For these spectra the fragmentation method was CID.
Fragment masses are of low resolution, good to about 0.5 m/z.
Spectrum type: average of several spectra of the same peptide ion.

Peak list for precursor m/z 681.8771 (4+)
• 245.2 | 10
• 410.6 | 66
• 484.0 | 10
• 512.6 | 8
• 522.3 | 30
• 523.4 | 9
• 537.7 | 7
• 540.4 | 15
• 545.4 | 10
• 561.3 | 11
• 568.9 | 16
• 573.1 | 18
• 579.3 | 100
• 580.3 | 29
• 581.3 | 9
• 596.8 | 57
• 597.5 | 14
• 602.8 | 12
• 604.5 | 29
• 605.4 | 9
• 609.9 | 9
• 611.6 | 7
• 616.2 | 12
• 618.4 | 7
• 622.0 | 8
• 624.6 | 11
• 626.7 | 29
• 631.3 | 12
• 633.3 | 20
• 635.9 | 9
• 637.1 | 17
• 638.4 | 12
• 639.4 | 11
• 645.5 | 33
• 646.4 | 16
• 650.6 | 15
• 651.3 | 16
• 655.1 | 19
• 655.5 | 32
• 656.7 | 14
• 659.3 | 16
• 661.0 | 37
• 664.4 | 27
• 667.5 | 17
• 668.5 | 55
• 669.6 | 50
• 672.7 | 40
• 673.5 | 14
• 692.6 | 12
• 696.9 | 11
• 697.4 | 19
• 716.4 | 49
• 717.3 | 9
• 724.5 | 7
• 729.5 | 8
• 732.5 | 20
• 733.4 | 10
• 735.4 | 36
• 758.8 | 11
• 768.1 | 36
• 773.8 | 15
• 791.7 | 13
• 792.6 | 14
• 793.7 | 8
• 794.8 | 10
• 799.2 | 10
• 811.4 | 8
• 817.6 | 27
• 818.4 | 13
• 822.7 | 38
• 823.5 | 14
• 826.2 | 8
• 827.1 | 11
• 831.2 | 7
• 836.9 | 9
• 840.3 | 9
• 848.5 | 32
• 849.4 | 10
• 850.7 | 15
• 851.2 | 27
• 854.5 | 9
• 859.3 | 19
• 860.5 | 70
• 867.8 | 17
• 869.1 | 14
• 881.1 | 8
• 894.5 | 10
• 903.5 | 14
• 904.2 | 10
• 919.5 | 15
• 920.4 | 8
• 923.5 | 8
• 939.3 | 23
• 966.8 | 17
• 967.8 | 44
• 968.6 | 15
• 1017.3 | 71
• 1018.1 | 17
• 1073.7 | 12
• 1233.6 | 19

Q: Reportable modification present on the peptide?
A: Yes, report oxidation on M26.

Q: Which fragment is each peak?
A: y4 = 522.3; y5 +G = 579.3; y8 +GVL = 848.5; y9 +A = 919.5; b5 = 655.5; b8++ +LVV = 484.0; b10++ +IG = 568.9; b11++ +A = 604.5; b13++ +GA = 668.5; b14++ +G = 696.9; b15++ +A = 732.5; b16++ +A = 768.1; b16+++ = 512.6; b17++ +V = 817.6; b19++ +TA = 903.5; b20++ +A = 939.3; b21++ +G = 967.8; b21+++ = 645.5; b22++ +V = 1017.3; b23++ +L = 1073.7; b23+++ = 716.4; b24+++ +G = 735.4; b26+++ +DM(+15.99) = 822.7; b27+++ +I = 860.5; y5-H2O = 561.3; b9++ or b4-H2O = 540.4; y4 isotope = 523.4; y5 isotope = 580.3; y8 isotope = 849.4; y9 isotope = 920.4

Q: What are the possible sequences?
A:
- YHTRPLVVIGAGAGAAVTAAGVLGDM(+15.99)IK (secure, 99%)

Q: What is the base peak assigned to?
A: m/z 579.3 is labelled y5, which refers to the last 5 residues (GDMIK), charge 1+.